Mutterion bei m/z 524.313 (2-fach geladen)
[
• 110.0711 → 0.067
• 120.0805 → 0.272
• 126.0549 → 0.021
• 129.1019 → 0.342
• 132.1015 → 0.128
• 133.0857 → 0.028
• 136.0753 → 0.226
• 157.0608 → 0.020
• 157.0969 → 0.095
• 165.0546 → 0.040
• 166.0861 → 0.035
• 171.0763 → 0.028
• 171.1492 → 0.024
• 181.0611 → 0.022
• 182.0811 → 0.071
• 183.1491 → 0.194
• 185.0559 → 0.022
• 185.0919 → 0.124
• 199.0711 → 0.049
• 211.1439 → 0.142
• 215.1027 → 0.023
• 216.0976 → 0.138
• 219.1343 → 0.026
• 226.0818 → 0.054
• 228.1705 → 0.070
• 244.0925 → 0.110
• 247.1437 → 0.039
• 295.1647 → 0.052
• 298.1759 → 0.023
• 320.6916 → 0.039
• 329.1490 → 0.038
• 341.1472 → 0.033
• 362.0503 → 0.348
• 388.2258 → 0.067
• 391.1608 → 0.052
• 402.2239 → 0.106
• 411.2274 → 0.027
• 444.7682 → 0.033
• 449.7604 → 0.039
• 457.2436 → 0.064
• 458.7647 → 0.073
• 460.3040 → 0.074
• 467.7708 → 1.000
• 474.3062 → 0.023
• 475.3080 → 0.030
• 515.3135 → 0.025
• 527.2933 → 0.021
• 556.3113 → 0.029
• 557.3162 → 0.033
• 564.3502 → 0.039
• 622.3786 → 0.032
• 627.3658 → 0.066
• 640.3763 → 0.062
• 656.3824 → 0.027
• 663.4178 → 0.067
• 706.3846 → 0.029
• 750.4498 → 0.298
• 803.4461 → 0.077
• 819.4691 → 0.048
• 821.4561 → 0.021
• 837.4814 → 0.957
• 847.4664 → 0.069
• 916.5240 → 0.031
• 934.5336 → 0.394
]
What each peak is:
132.1015	y1
295.1647	y2
564.3502	y4
663.4178	y5
750.4498	y6
837.4814	y7
934.5336	y8
467.7708	y8²⁺
211.1439	b2
298.1759	b3
640.3763	b6
320.6916	b6²⁺
916.5240	b8
458.7647	b8²⁺
819.4691	y7-H2O
449.7604	b8-H2O²⁺
183.1491	a2
157.0969	internal PS-CO
185.0919	internal PS
527.2933	internal PSSVR
136.0753	immonium Y
What it could be:
1. LPSSVRIYL [99%]
PTMs: none; Backbone bonds with an ion: 8 of 8; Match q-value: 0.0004; Measured neutral mass: 1046.611 Da; Order not fixed by the main ion series: none

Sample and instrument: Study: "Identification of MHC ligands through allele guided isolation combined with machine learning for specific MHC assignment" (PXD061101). In terms of species, the sample is from Homo sapiens. Sample details: strain: LP-1; material: cell line MHC class I immunopeptides; extract: 50% acetonitrile C18 elution. Proteolytic digestion was not part of the sample preparation. Which instrument and fragmentation? Q Exactive and HCD.